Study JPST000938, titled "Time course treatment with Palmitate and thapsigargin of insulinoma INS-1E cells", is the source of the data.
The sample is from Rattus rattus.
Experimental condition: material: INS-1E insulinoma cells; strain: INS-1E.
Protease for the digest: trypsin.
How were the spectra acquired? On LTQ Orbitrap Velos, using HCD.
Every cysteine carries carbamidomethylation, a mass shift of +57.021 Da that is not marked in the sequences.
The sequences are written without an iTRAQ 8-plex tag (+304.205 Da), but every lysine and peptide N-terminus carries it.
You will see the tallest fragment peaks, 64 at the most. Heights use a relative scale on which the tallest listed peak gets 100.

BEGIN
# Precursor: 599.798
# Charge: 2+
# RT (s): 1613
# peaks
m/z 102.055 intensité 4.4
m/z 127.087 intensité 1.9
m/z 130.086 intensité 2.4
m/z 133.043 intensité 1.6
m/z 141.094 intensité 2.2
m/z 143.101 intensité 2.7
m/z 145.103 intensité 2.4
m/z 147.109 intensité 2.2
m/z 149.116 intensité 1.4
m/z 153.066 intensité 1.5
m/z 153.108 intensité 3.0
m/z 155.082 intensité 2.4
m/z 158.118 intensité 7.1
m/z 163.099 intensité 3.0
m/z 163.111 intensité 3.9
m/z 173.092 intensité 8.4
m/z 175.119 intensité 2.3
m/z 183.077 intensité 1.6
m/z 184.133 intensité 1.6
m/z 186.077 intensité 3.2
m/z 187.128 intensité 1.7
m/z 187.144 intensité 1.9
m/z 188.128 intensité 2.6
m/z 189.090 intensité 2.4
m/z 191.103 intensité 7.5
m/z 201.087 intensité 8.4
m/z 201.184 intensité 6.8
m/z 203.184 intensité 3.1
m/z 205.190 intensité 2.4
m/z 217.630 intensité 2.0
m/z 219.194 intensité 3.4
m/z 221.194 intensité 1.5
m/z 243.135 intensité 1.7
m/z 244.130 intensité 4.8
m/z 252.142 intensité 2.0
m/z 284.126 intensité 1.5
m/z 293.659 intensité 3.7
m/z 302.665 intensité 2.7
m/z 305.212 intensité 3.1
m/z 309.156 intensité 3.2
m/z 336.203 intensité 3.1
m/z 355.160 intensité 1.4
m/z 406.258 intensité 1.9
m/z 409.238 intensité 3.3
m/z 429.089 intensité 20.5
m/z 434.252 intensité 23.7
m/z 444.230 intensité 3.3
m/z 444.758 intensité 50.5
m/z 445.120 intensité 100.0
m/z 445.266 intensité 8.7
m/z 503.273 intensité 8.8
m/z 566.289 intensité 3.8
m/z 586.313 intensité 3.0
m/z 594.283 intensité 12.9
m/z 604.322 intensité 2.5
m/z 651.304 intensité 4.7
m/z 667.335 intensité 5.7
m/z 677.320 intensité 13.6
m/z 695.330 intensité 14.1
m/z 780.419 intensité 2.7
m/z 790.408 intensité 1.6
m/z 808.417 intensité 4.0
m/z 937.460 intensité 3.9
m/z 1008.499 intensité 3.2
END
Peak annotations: b1 (434.252); b3 (695.330); b3-H2O (677.320); b2 (594.283); y2-H2O (173.092); y2 (191.103); a3 (667.335); y3-H2O (244.130); E immonium (102.055); b4 (808.417); b5 (937.460); a2 (566.289); b6 (1008.499); whole tag (305.212); a4 (780.419); a1 (406.258); b4-H2O (790.408); C(cam) immonium (133.043)
Best match: ECTIEATA
Est. probability: 99%
Chemical formula: C42[13C]7H83N12[15N]O19S; Monoisotopic mass: 1197.5854 Da; Explained intensity: 28%; Observed mass: 1197.581 Da